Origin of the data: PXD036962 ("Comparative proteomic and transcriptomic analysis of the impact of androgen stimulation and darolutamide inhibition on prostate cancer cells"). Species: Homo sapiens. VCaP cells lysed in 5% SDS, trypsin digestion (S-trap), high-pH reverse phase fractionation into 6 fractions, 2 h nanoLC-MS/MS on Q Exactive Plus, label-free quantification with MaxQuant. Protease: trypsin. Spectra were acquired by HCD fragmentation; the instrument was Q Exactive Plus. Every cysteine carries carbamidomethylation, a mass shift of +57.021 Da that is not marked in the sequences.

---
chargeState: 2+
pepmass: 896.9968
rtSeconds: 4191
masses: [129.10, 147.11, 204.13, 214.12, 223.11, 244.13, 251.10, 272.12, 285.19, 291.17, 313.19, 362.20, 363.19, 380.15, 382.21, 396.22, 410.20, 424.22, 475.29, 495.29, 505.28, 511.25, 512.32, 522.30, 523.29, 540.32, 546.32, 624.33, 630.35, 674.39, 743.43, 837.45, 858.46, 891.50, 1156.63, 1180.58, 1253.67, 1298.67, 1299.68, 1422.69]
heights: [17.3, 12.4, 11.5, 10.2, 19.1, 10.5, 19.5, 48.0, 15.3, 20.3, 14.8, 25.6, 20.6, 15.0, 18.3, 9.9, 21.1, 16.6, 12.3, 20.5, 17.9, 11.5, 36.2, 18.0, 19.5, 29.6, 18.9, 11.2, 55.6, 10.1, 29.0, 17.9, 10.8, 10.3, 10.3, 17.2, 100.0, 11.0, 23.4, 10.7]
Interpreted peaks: a1 (129.10), y1 (147.11), b2 (214.12), a3 (285.19), b3 (313.19), y3 (363.19), int. NLPG (382.21), int. PGAAV (396.22), b4-NH3 (410.20), int. PGAAVD (511.25), a5 (512.32), b5-H2O (522.30), b5-NH3 (523.29), b5 (540.32), y6 (630.35), y7 (743.43), y8 (858.46), y13 (1253.67)
Interpretation: K(fo)GVNLPGAAVDLPAVSEK (0.65) / (fo)-KGVNLPGAAVDLPAVSEK (0.20)
These differ only in where the modification sits.
Observed mass: 1791.979 Da